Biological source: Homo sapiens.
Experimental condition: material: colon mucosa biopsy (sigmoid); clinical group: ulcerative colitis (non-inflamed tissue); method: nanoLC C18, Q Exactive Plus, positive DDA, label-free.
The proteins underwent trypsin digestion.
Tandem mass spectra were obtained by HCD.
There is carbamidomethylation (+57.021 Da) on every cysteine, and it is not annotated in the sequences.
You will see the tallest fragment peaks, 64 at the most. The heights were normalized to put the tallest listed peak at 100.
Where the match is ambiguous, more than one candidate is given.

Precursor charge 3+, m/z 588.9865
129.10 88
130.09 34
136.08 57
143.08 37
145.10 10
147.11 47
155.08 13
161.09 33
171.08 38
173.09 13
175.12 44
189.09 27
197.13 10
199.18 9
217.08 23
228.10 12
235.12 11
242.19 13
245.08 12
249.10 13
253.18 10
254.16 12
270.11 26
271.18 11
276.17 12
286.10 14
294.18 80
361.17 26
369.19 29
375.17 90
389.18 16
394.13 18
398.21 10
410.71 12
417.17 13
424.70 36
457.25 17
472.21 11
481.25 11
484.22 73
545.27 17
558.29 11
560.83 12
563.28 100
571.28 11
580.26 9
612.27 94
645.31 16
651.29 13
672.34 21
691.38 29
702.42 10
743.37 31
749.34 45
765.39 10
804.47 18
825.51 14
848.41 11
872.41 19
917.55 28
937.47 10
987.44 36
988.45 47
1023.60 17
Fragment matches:
- 147.11: y1
- 294.18: y2
- 563.28: y5
- 691.38: y6
- 804.47: y7
- 917.55: y8
- 254.16: b2
- 369.19: b3
- 484.22: b4
- 612.27: b5
- 749.34: b6
- 375.17: b6(2+)
- 848.41: b7
- 424.70: b7(2+)
- 481.25: b8(2+)
- 129.10: y1-H2O
- 130.09: y1-NH3
- 276.17: y2-H2O
- 545.27: y5-H2O
- 155.08: internal-PG
- 242.19: internal-LK
- 270.11: internal-PGD
- 398.21: internal-KPGD
- 417.17: internal-PGDF
Likeliest peptide: RPDN(deam)QHVILKPGDFK
How sure: fairly confident, 95%
Runners-up: n/a
Modifications: deamidation on N4 | Matched intensity: 55% | Backbone bonds with an ion: 11 of 14 | Protein match: Mucin-2 (MUC2, Q02817) | Location: 5109-5123 | Neutral mass: 1763.938 Da | Order not fixed by the main ion series: R1-P2, P11-D13